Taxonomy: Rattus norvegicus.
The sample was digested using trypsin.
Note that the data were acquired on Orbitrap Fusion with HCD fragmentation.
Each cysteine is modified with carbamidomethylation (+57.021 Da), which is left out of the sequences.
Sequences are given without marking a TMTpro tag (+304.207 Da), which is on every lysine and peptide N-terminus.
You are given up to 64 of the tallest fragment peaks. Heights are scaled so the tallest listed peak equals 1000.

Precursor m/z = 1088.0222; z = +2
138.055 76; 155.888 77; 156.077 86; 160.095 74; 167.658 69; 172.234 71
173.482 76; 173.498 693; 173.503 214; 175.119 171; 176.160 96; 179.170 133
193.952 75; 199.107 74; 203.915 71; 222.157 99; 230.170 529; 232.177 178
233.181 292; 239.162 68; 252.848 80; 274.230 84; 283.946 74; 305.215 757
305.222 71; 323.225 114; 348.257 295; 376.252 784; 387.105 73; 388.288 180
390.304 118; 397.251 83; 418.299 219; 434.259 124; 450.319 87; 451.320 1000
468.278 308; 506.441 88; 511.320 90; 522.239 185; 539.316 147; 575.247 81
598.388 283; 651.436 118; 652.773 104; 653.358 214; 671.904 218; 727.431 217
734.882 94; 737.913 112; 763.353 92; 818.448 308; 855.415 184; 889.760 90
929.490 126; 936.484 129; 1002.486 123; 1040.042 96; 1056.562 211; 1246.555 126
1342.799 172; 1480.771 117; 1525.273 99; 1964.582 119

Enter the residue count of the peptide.
13 residues long.

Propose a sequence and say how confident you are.
AYNSDFEDSDEFK (very strong)

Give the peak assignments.
- cleaved tag, 305.215
- a1, 348.257
- b1, 376.252
- y1, 451.320
- a2, 511.320
- b2, 539.316
- y2, 598.388
- b3, 653.358
- y3, 727.431
- b5, 855.415
- y5, 929.490
- b6, 1002.486
- b8, 1246.555

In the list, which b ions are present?
b1, b2, b3, b5, b6 and b8.

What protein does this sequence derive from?
BMP/retinoic acid-inducible neural-specific protein 3 (Brinp3, Q8K1M7), residues 312 to 324.

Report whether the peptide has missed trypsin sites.
No missed cleavages.